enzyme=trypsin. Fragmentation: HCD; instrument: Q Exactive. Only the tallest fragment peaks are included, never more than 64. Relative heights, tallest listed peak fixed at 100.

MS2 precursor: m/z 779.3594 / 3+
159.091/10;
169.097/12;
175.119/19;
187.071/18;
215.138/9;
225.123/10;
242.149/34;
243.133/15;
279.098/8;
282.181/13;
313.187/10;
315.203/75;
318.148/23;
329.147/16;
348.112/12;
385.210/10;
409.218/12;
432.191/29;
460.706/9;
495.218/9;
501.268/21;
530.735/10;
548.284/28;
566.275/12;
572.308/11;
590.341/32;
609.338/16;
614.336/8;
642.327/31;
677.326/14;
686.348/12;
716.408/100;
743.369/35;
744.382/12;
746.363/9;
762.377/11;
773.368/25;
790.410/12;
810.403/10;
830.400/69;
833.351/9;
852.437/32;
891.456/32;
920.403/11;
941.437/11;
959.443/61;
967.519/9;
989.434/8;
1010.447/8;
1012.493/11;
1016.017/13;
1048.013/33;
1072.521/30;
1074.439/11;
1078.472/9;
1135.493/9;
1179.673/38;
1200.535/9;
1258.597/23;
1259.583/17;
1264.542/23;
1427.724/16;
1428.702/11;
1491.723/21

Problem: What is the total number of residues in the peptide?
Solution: 23 residues.

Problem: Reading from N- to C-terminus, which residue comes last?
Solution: Lysine, symbol K.

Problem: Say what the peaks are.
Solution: 315.20: y3 | 501.27: y5 | 572.31: y6 | 686.35: y7 | 743.37: y8 | 830.40: y9 | 959.44: y10 | 1072.52: y11 | 1258.60: y13 | 318.15: b3 | 432.19: b4 | 642.33: b6 | 773.37: b7 | 920.40: b8 | 1078.47: b10 | 1135.49: b11 | 1264.54: b12 | 941.44: y10-H2O | 989.43: b9-H2O | 1200.54: b12-CH4SO | 614.34: a6 | 169.10: internal PA | 187.07: internal GE | 215.14: internal EL-CO | 225.12: internal EL-H2O | 243.13: internal EL

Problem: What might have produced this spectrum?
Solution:
1. M(ox)GINPIMM(ox)SAGELESGNAGEPAK - probable, 95%

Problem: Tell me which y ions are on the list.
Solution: y3, y5, y6, y7, y8, y9, y10, y11 and y13.

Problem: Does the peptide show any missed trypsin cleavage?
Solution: Zero.

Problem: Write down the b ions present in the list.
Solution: b3, b4, b6, b7, b8, b10, b11 and b12.

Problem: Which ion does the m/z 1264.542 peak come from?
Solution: At m/z 1264.542 the ion is b12, which denotes the first 12 residues (MGINPIMMSAGE), charge 1+.